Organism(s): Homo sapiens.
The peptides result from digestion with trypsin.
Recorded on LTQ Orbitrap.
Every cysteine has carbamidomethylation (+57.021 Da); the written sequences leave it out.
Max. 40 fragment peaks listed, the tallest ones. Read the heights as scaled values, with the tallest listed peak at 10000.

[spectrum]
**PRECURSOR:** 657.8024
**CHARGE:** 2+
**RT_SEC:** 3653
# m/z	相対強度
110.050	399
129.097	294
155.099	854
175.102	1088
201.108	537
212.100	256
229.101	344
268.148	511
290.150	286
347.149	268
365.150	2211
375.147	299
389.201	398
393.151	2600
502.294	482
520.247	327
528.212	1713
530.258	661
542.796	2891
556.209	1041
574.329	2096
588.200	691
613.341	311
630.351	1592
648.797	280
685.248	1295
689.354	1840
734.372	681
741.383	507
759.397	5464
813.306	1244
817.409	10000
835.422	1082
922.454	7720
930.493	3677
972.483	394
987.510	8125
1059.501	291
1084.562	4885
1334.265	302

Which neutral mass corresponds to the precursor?
Take the m/z, subtract 1.00728, multiply what remains by 2, and you get 1313.590 Da.

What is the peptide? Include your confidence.
* (pyro)-QGSHYEQLVDR (prob. 99%)

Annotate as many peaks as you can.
{"y2": 290.150, "y4": 502.294, "y5": 630.351, "y6": 759.397, "y7": 922.454, "y8": 1059.501, "y8++": 530.258, "b4": 393.151, "b5": 556.209, "b6": 685.248, "b7": 813.306, "y6-H2O": 741.383, "a4": 365.150, "a5": 528.212, "precursor-H2O++": 648.797}

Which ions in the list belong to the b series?
b4, b5, b6 and b7.

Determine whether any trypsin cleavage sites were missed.
Zero missed sites.

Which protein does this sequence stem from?
Filaggrin (FLG, P20930), residues 2474 to 2484.

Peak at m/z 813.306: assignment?
Ion b7 is the peak at m/z 813.306: the first 7 residues (QGSHYEQ), charge 1+.